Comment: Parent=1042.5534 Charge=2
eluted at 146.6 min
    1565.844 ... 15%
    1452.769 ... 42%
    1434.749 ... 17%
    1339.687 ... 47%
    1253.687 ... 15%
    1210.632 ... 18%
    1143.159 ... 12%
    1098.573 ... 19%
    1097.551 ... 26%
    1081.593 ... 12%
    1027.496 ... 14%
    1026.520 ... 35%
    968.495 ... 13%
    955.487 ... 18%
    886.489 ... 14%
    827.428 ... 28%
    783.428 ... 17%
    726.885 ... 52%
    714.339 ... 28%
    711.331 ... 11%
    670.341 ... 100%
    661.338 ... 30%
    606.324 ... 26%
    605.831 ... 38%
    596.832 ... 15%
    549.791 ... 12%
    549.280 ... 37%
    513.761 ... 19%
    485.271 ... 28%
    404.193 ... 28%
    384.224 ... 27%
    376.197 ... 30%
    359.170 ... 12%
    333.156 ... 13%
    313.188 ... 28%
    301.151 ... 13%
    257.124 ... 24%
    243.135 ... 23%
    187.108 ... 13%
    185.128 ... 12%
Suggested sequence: ALQATGGDIQAALELIFAGGAP (confidence 0.99)
PTMs: none
Elemental formula: C93H150N24O30
Calculated mass: 2083.0950 Da
Precursor error: -1.3 ppm
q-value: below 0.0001
Protein match: Ubiquitin-like protein 7 (Ubl7, G3HEH6)
Location: 359-380
Taxon: Cricetulus griseus
Order not fixed by the main ion series: A1-L2, G6-D8, F17-A18, A21-P22
Peak labels: 187.108 (y2); 301.151 (y4); 185.128 (b2); 313.188 (b3); 384.224 (b4); 485.271 (b5); 714.339 (b8); 827.428 (b9); 955.487 (b10); 1026.520 (b11); 1097.551 (b12); 1210.632 (b13); 1339.687 (b14); 1452.769 (b15); 1565.844 (b16); 1434.749 (b15-18); 243.135 (internal-LE); 257.124 (internal-AGGA); 333.156 (internal-FAGG)

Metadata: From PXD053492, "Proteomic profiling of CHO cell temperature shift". The biological source of the sample is Cricetulus griseus. The sample: strain: CHO-K1 (monoclonal antibody producing); material: cells; medium: SFM-II; treatment: 37 °C (no shift). Proteins were subjected to digestion with trypsin. Acquisition: HCD on Orbitrap Eclipse.